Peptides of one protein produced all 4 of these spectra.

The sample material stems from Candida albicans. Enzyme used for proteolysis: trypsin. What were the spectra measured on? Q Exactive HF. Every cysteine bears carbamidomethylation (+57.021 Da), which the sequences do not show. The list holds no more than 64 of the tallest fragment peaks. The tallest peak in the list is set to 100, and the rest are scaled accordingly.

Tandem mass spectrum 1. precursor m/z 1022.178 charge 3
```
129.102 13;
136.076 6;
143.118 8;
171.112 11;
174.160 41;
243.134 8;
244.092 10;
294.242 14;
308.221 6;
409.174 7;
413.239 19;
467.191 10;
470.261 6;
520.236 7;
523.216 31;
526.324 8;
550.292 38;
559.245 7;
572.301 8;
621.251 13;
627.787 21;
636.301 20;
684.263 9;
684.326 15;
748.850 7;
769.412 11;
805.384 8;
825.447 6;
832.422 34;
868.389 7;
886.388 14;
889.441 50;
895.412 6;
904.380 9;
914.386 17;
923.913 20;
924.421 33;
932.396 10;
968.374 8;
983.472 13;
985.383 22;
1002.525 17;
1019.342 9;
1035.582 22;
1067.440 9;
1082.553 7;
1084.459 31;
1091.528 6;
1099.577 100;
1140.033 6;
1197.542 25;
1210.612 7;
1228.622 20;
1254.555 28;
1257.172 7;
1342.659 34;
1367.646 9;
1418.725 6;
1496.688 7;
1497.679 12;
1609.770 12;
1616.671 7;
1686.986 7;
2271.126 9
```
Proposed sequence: YGGNEYSDVVIGIELLNEPLGPVLNM[+15.9949]DK, very high
Fragment annotation: 1099.577 y10, 889.441 y8, 550.292 y10++, 1342.659 y12, 832.422 y7, 523.216 y4, 1084.459 b10, 1254.555 b12, 1197.542 b11, 1035.582 y10-CH4SO, 985.383 b9, 1228.622 y11, 636.301 y5, 413.239 internal IGIE, 1002.525 y9, 129.102 y1-H2O, 1497.679 b14 13C, 1609.770 b15, 171.112 internal IG, 244.092 internal NE, 684.263 b6, 1367.646 b13, 143.118 internal IG-CO, 572.301 y5-CH4SO, 243.134 internal IE, 1082.553 y10-NH3, 1496.688 b14, 1210.612 y11-H2O, 409.174 y3, 470.261 internal ELLN, 825.447 y8-CH4SO, 136.076 imm Y

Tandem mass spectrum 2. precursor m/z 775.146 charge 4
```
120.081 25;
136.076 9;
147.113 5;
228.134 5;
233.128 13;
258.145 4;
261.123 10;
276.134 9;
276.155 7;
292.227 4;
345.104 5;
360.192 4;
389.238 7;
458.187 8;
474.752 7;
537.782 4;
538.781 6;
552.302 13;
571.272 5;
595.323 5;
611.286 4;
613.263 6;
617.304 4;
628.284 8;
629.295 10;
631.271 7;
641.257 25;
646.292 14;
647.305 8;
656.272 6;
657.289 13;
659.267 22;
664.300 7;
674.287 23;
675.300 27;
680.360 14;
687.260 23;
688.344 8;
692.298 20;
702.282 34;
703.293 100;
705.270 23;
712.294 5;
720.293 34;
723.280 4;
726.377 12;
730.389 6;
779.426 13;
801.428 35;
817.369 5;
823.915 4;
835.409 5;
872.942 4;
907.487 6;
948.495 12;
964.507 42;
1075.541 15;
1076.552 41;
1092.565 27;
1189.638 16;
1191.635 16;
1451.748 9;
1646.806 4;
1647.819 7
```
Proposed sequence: IPIGYWAFQLLDNDPYVQGQVQYLEK, very high
Fragment annotation: 964.507 y8, 1076.552 b9, 801.428 b7, 1092.565 y9, 120.081 imm F, 1189.638 b10, 1191.635 y10, 1075.541 y18++, 680.360 y5, 779.426 y6, 552.302 y4, 948.495 b8, 726.377 y12++, 1451.748 y12, 136.076 imm Y, 688.344 internal PIGYWA, 458.187 internal LDND, 276.155 y2, 1647.819 b14 13C, 389.238 y3, 907.487 y7, 730.389 b6, 147.113 y1, 345.104 internal DND, 537.782 y9-H2O++, 1646.806 b14, 617.304 internal PIGYW, 360.192 internal PYV, 258.145 y2-H2O

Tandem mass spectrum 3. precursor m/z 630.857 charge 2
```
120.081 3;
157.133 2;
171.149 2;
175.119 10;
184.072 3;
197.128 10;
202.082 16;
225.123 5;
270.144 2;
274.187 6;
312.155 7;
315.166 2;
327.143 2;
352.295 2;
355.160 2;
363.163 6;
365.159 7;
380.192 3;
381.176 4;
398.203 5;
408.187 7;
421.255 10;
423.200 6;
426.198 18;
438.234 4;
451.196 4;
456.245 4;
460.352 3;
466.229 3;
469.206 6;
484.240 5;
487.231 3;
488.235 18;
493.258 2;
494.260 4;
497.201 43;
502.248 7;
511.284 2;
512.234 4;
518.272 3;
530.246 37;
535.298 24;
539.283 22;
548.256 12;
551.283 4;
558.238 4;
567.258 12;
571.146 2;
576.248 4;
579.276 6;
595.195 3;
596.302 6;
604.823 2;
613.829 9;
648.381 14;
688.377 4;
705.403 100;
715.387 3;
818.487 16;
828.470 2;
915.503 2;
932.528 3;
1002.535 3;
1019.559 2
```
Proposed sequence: QISNLGLNFVR, very high
Fragment annotation: 705.403 y6, 535.298 y4, 539.283 b5-NH3, 426.198 b4-NH3, 202.082 internal SN, 818.487 y7, 648.381 y5, 175.119 y1, 421.255 y3, 312.155 b3-NH3, 274.187 y2, 596.302 b6-NH3, 225.123 b2-NH3, 688.377 y6-NH3, 932.528 y8, 184.072 internal SN-H2O, 120.081 imm F, 518.272 y4-NH3, 1002.535 y9-NH3, 315.166 internal ISN, 915.503 y8-NH3, 1019.559 y9

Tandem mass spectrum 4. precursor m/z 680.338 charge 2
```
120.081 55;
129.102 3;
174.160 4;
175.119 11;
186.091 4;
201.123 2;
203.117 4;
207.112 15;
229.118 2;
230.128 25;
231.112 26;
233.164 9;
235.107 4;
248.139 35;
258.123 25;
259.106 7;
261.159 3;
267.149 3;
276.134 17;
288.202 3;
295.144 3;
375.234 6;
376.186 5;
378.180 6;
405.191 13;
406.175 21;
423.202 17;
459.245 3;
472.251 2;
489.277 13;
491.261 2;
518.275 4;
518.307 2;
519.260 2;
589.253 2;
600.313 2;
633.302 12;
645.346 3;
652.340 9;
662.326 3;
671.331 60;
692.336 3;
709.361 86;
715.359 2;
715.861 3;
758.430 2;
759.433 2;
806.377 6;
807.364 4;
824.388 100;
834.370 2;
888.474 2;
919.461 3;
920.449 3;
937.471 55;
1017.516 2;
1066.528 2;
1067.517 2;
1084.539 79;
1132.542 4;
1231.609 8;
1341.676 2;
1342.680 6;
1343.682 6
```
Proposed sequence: QFFLDGYNSLR, very high
Fragment annotation: 824.388 y7, 709.361 y6, 1084.539 y9, 671.331 p-H2O++, 120.081 imm F, 937.471 y8, 248.139 a2, 258.123 b2-H2O, 406.175 b3-NH3, 423.202 b3, 276.134 b2, 405.191 b3-H2O, 489.277 y4, 633.302 b5-H2O, 175.119 y1, 652.340 y5, 233.164 internal FL-CO, 1231.609 y10, 259.106 b2-NH3, 375.234 y3, 806.377 y7-H2O, 376.186 internal FLD, 807.364 y7-NH3, 518.275 b4-H2O, 261.159 internal FL, 919.461 y8-H2O, 288.202 y2, 692.336 y6-NH3, 295.144 internal FF, 920.449 y8-NH3, 267.149 internal FF-CO, 472.251 y4-NH3, 1067.517 y9-NH3, 1066.528 y9-H2O, 519.260 b4-NH3, 229.118 internal LD, 201.123 internal SL

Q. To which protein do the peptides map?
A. Glucan 1,3-beta-glucosidase (XOG1, P29717).

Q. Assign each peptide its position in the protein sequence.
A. QISNLGLNFVR (120-130), IPIGYWAFQLLDNDPYVQGQVQYLEK (131-156), YGGNEYSDVVIGIELLNEPLGPVLNMDK (213-240), QFFLDGYNSLR (243-253).

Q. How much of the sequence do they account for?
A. 76/438 residues (17%).